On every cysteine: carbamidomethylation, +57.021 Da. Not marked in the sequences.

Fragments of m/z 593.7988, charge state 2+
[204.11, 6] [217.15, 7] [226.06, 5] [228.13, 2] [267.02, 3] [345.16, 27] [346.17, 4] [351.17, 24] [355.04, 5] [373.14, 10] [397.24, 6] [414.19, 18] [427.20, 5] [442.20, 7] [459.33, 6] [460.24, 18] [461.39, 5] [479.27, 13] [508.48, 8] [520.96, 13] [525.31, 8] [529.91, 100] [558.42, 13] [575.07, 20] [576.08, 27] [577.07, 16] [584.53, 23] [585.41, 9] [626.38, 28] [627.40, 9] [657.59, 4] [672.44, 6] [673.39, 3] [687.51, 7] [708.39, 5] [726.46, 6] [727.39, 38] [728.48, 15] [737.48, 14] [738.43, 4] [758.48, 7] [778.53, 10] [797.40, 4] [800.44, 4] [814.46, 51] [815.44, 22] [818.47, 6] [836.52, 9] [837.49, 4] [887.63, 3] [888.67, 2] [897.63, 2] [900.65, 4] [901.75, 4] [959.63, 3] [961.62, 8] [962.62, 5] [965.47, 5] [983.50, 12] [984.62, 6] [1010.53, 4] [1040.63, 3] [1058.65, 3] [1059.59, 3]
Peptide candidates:
1. AGPFSTFQFGK [99%]
Mods: none; Theoretical neutral mass: 1185.5819 Da; Explained intensity: 64%; Order not shown by the fragments: G10-K11
Fragment annotation:
[204.11, 6] [y2] [217.15, 7] [n/a] [226.06, 5] [b3] [228.13, 2] [n/a] [267.02, 3] [n/a] [345.16, 27] [a4] [346.17, 4] [n/a] [351.17, 24] [y3] [355.04, 5] [n/a] [373.14, 10] [b4] [397.24, 6] [n/a] [414.19, 18] [n/a] [427.20, 5] [n/a] [442.20, 7] [b5-H2O] [459.33, 6] [n/a] [460.24, 18] [b5] [461.39, 5] [b5 isotope] [479.27, 13] [y4] [508.48, 8] [n/a] [520.96, 13] [y9-H2O(2+)] [525.31, 8] [n/a] [529.91, 100] [y9(2+)] [558.42, 13] [y10(2+)] [575.07, 20] [n/a] [576.08, 27] [n/a] [577.07, 16] [n/a] [584.53, 23] [n/a] [585.41, 9] [n/a] [626.38, 28] [y5] [627.40, 9] [y5 isotope] [657.59, 4] [n/a] [672.44, 6] [n/a] [673.39, 3] [n/a] [687.51, 7] [n/a] [708.39, 5] [b7] [726.46, 6] [n/a] [727.39, 38] [y6] [728.48, 15] [y6 isotope] [737.48, 14] [n/a] [738.43, 4] [n/a] [758.48, 7] [n/a] [778.53, 10] [n/a] [797.40, 4] [y7-NH3] [800.44, 4] [n/a] [814.46, 51] [y7] [815.44, 22] [y7 isotope] [818.47, 6] [b8-H2O] [836.52, 9] [b8] [837.49, 4] [b8 isotope] [887.63, 3] [n/a] [888.67, 2] [n/a] [897.63, 2] [n/a] [900.65, 4] [n/a] [901.75, 4] [n/a] [959.63, 3] [n/a] [961.62, 8] [y8] [962.62, 5] [y8 isotope] [965.47, 5] [b9-H2O] [983.50, 12] [b9] [984.62, 6] [b9 isotope] [1010.53, 4] [n/a] [1040.63, 3] [n/a] [1058.65, 3] [y9] [1059.59, 3] [n/a]

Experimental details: This sample is of Populus tremula x Populus alba origin. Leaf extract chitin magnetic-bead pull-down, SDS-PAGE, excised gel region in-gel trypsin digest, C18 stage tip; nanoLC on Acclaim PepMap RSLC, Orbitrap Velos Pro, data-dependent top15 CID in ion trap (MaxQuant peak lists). Sample details: strain: INRA 717-1B4; material: leaf; extract: chitin bead affinity pull-down, SDS-PAGE gel slice in-gel tryptic digest. The proteins had been digested by trypsin. Tandem mass spectra were obtained on LTQ Orbitrap Velos. Fragment masses are of low resolution, good to about 0.5 m/z.